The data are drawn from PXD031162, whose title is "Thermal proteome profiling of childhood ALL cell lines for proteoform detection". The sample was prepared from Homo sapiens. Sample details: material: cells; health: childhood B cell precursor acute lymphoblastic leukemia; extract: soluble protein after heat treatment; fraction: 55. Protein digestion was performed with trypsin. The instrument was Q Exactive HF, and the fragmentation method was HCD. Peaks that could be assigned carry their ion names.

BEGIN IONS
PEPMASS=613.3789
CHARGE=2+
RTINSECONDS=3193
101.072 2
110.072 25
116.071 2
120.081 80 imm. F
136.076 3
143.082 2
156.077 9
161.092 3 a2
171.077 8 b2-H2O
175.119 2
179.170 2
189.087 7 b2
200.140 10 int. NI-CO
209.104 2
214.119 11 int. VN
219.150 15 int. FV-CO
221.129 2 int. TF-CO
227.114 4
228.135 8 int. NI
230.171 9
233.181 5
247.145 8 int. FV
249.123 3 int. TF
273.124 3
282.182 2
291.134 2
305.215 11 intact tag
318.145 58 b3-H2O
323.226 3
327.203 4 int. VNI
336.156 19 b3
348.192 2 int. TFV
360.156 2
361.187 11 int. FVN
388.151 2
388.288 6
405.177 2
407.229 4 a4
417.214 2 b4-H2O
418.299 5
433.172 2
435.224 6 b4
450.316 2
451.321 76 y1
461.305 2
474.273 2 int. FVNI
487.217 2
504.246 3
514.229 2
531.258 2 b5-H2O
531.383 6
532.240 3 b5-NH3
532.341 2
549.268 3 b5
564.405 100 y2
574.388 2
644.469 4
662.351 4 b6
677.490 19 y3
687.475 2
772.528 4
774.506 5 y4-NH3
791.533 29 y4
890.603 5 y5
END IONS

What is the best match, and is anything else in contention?
- STFVNILK(tmtpro), probability 0.99

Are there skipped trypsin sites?
No.

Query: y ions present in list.
y1, y2, y3, y4 and y5.

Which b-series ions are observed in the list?
b2, b3, b4, b5 and b6.